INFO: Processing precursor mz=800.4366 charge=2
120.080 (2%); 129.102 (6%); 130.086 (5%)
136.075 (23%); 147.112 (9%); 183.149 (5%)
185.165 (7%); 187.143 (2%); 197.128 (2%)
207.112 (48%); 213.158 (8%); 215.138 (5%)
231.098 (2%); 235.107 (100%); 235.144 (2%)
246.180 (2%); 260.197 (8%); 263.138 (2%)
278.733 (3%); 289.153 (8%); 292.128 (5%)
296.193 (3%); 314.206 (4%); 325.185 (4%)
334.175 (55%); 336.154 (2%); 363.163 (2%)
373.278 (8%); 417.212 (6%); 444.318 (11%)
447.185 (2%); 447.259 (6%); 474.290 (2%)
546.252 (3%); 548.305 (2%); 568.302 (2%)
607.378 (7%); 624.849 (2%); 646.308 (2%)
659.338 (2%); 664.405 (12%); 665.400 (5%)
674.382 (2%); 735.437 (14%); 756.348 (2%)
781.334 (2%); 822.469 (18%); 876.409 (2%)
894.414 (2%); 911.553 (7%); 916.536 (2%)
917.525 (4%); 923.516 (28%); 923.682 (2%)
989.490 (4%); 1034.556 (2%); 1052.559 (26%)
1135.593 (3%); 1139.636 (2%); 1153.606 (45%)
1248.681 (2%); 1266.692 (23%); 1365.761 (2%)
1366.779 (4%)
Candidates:
1. AYVLTETSAGYALLK | confident, 99%
Modifications: none; Chemical formula: C74H118N16O23; Calculated mass: 1598.8556 Da; Error: +1.9 ppm; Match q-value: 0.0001; Protein: Nucleolar protein 58 (NOP58, Q12499); Location: 2-16; Protein's organism: Saccharomyces cerevisiae; Precursor neutral mass: 1598.859 Da
Annotated peaks: 147.112 -> y1+, 260.197 -> y2+, 373.278 -> y3+, 444.318 -> y4+, 607.378 -> y5+, 664.405 -> y6+, 735.437 -> y7+, 822.469 -> y8+, 923.516 -> y9+, 1052.559 -> y10+, 1153.606 -> y11+, 1266.692 -> y12+, 1365.761 -> y13+, 235.107 -> b2+, 334.175 -> b3+, 447.259 -> b4+, 548.305 -> b5+, 129.102 -> y1-H2O+, 130.086 -> y1-NH3+, 1034.556 -> y10-H2O+, 1135.593 -> y11-H2O+, 568.302 -> y11-H2O++, 1248.681 -> y12-H2O+, 624.849 -> y12-H2O++, 674.382 -> y13-H2O++, 659.338 -> b6-H2O+, 207.112 -> a2+, 185.165 -> internal VL-CO, 187.143 -> internal LT-CO, 197.128 -> internal LT-H2O, 213.158 -> internal VL, 215.138 -> internal LT, 231.098 -> internal TE, 235.144 -> internal YV-CO, 263.138 -> internal YV, 292.128 -> internal AGY, 314.206 -> internal VLT, 363.163 -> internal AGYA, 136.075 -> Y immonium

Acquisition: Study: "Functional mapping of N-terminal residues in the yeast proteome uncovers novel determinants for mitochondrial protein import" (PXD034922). Source species: Saccharomyces cerevisiae. Digested with trypsin. Instrument used: Q Exactive. Fragmentation used: HCD.